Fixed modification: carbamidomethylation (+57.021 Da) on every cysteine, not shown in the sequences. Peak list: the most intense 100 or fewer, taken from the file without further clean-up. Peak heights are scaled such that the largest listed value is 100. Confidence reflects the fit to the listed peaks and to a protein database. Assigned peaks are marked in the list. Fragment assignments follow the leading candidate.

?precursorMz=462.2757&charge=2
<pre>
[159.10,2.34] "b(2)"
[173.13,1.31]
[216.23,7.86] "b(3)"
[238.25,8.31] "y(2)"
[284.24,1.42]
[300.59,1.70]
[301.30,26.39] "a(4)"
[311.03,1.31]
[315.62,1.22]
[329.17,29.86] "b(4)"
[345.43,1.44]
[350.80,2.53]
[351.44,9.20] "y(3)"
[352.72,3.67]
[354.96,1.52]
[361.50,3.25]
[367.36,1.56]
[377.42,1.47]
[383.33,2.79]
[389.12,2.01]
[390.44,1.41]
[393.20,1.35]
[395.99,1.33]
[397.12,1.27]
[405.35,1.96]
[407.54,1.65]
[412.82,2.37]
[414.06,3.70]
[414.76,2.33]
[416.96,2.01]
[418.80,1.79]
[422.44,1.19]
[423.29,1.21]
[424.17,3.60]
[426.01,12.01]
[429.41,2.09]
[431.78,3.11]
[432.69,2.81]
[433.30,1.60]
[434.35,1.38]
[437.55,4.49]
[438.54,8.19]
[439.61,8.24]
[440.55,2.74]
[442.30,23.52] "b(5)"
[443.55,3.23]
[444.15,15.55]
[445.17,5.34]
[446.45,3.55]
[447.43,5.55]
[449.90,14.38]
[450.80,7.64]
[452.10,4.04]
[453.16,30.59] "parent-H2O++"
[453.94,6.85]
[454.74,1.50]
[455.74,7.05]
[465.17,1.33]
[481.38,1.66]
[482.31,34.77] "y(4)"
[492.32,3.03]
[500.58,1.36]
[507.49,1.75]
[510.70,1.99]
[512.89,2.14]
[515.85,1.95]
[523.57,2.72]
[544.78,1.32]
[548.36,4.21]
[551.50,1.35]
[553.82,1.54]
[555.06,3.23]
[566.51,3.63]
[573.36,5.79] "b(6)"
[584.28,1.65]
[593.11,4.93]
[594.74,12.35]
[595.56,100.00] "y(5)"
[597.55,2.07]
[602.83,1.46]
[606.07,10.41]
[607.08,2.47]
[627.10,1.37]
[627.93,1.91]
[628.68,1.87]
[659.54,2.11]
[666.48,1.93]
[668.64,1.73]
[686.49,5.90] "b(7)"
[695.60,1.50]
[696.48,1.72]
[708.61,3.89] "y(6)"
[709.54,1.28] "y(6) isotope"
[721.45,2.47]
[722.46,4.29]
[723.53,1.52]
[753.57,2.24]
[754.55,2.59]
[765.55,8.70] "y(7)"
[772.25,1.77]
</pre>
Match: TGGIIMLGR[Label:13C(6)] 99%
Mods: a heavy SILAC label on R9
Elemental formula: C33[13C]6H72N12O11S
Share of listed intensity explained: 52%
Bonds covered: 6 of 8
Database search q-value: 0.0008
Protein: Acetoacetyl-CoA synthetase (Aacs, Q9D2R0)
Protein positions: 531-539
Organism: Mus musculus

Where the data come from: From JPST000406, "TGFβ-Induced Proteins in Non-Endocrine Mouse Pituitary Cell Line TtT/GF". Sample from Mus musculus. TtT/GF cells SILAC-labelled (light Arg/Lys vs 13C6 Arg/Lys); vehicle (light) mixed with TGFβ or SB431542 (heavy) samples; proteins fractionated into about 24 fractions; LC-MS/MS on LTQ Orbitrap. Experimental condition: strain: TtT/GF; material: cultured cells; silac mix: vehicle (light) and SB431542 TGFβ receptor I inhibitor (heavy); fraction: fraction 20. Proteolysis: trypsin. Note that the instrument was LTQ Orbitrap. Fragments were measured at unit resolution, so match them within 0.5 m/z.